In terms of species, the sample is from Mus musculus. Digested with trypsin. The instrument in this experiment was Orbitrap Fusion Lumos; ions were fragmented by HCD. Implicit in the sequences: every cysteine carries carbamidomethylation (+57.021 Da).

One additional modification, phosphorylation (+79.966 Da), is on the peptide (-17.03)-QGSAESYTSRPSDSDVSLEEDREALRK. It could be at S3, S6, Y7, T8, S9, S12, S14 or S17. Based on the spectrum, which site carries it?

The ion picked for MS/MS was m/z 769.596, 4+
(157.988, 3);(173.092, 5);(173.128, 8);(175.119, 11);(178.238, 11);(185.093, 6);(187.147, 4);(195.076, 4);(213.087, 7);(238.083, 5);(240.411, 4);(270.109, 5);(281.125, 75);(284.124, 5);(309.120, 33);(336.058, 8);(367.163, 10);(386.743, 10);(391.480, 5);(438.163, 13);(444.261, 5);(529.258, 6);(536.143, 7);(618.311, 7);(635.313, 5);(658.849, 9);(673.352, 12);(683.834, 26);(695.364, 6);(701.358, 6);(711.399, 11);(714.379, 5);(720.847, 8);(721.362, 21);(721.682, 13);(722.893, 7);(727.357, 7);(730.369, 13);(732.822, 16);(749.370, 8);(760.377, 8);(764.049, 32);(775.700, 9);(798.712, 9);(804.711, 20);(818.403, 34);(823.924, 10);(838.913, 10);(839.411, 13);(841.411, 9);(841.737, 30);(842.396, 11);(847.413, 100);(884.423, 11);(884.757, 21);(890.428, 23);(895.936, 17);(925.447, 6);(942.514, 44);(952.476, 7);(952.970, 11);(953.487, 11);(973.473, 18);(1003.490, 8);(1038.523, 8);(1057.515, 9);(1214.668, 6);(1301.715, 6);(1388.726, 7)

Modification at S3 explains b3 at 336.058, y22^3 at 847.413 and y23^3 at 890.428; modification at S6 does not. It is S3, and not Y7, that fits y21^3 at 818.403, y22^3 at 847.413 and y23^3 at 890.428. The evidence from y20^3 at 764.049, y21^3 at 818.403 and y22^3 at 847.413 fits S3 and not T8. The residue carrying it is S3: (-17.03)-QGS(+79.97)AESYTSRPSDSDVSLEEDREALRK.

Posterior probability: 95%
Peak assignments:
b3-H3PO4 238.083
b4-H3PO4 309.120
b3 336.058
y6^2 386.743
b5-H3PO4 438.163
y7^2 444.261
b5 536.143
y11^2 673.352
y18^3 701.358
y12-NH3^2 714.379
y12^2 722.893
y19^3 730.369
y20^3 764.049
y21^3 818.403
y14^2 823.924
y22^3 847.413
y23^3 890.428
y17^2 973.473